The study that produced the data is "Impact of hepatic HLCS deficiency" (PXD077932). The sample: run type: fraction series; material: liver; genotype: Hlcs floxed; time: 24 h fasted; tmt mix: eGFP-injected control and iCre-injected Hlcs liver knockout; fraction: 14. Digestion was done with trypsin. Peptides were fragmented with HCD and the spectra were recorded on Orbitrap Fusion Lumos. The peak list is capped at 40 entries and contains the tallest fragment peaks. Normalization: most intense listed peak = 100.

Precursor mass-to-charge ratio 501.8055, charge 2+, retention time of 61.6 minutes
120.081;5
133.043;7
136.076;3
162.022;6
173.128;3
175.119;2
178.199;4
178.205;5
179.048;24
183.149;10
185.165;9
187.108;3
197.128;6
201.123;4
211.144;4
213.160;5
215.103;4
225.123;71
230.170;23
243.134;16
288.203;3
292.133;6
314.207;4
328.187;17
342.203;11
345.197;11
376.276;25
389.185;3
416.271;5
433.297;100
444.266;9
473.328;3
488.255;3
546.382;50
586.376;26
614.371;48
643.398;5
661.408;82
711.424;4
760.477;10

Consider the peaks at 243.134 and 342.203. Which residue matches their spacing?
The spacing comes out at 99.069. That corresponds to valine (V), residue mass 99.068.

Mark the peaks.
185.165 is LV-CO internal | 187.108 is VD-CO internal | 213.160 is LV internal | 215.103 is VD internal | 225.123 is b2-H2O | 230.170 is whole tag | 243.134 is b2 | 314.207 is a3 | 328.187 is LVD internal | 342.203 is b3 | 376.276 is y1 | 416.271 is y2-NH3 | 433.297 is y2 | 546.382 is y3 | 643.398 is y4-H2O | 661.408 is y4 | 760.477 is y5

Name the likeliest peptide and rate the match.
1) [Acetyl]-SLVDLGK[TMT6plex] - 99%

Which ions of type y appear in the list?
y1, y2, y3, y4 and y5.

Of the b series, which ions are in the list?
b2 and b3.

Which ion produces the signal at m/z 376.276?
The signal at m/z 376.276 is annotated y1: the last residue (K), charge 1+.